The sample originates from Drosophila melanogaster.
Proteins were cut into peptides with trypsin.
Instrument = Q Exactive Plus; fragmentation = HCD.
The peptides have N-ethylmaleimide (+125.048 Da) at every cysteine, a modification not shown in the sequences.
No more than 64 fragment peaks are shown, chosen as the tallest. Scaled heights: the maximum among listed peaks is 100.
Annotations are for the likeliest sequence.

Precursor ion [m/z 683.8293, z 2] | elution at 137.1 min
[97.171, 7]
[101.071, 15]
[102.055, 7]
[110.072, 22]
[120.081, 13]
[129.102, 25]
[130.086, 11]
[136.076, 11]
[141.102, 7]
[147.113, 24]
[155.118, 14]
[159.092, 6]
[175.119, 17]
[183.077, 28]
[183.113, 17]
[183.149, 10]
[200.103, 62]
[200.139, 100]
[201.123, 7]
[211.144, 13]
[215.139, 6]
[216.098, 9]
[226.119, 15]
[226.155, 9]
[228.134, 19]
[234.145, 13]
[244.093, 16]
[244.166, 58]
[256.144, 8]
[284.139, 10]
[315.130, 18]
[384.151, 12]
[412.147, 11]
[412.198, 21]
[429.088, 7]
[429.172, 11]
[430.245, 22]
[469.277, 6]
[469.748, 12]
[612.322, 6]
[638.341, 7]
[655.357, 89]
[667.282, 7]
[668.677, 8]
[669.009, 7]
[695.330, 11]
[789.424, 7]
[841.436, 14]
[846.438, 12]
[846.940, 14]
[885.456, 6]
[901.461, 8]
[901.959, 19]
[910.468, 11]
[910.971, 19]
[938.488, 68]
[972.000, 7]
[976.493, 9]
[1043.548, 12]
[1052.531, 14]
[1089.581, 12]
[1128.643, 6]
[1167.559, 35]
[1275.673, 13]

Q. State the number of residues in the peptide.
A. A total of 11 residues.

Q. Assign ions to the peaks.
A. 101.071 = immonium Q, 129.102 = y1-H2O, 130.086 = y1-NH3, 147.113 = y1, 159.092 = immonium W, 183.077 = b2-NH3, 200.103 = b2, 216.098 = internal QD-CO, 226.119 = internal PQ, 226.155 = y2-H2O, 244.093 = internal QD, 244.166 = y2, 256.144 = internal PW-CO, 284.139 = internal PW, 315.130 = b3, 412.147 = b4-NH3, 412.198 = internal WPQ, 429.172 = b4, 430.245 = y3, 469.748 = y7 2+, 655.357 = y5, 695.330 = internal PWPQW, 841.436 = y6, 938.488 = y7, 1052.531 = y8, 1167.559 = y9

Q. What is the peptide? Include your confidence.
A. AQDNPWPQWPK, 99%

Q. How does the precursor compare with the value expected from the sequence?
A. The calculated value is m/z 683.8306, and the resulting error is -1.9 ppm.

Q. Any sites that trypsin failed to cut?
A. The peptide contains none.